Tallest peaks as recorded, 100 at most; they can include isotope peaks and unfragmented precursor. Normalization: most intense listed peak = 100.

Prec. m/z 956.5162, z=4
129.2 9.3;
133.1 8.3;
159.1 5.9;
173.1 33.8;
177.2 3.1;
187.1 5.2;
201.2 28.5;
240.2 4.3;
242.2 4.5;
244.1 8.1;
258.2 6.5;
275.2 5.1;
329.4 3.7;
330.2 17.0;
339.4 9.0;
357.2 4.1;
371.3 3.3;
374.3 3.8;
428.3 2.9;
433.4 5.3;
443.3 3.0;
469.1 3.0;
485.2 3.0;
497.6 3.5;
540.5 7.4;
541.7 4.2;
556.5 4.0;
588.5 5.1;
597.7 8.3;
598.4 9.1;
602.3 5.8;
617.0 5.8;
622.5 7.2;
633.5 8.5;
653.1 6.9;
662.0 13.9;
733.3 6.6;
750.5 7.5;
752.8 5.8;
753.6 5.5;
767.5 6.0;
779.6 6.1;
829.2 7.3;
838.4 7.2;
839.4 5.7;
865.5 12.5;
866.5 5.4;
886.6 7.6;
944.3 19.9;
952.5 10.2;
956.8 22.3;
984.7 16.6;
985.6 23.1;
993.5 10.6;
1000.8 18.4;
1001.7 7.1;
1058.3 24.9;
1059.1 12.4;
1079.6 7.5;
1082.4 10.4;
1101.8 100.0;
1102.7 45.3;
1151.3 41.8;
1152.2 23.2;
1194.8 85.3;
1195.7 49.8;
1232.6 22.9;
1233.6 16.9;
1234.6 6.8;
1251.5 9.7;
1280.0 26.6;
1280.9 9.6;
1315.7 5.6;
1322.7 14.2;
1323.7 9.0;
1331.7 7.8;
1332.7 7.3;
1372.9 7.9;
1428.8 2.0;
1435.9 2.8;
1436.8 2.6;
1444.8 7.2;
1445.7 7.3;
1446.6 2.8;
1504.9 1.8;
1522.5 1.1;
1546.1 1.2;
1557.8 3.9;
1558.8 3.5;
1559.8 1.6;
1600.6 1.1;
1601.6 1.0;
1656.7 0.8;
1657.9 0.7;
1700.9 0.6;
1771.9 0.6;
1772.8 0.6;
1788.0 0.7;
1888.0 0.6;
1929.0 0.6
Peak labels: 129.2 (y1-H2O), 173.1 (a2), 201.2 (b2), 258.2 (y2-NH3), 275.2 (y2), 330.2 (b3), 357.2 (y3-NH3), 374.3 (y3), 588.5 (y10 2+), 597.7 (b11 2+), 602.3 (y5), 617.0 (y11 2+), 633.5 (b12 2+), 662.0 (b13 2+), 733.3 (y6), 750.5 (b7-NH3), 767.5 (b7), 779.6 (y14 2+), 838.4 (b8), 886.6 (y16 2+), 944.3 (y17 2+), 1000.8 (y18 2+), 1058.3 (y19 2+), 1079.6 (b10), 1101.8 (y20 2+), 1151.3 (y21 2+), 1194.8 (y22 2+ or b11), 1232.6 (y11), 1233.6 (y11 iso1), 1251.5 (y23 2+), 1280.0 (y24 2+), 1322.7 (b13), 1323.7 (b13 iso1), 1331.7 (y12), 1332.7 (y12 iso1), 1372.9 (y26 2+), 1435.9 (b14), 1444.8 (y13), 1445.7 (y13 iso1), 1557.8 (y14), 1558.8 (y14 iso1)
Interpretation: SIEPLKVALQDAGLSVSDIDDVILVGGQTRMPMVQK - 0.99
Theoretical neutral mass: 3822.0271 Da
Precursor mass error: +2.2 ppm
Backbone bonds with an ion: 24 of 35
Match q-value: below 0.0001
Order not shown by the fragments: S1-I2, P4-V7, L9-Q10, D21-V22, G27-R30, P32-M33, Q35-K36

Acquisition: Protein digestion was performed with trypsin. Acquired on Orbitrap Fusion with HCD. Expect fragment mass errors of up to 0.5 m/z.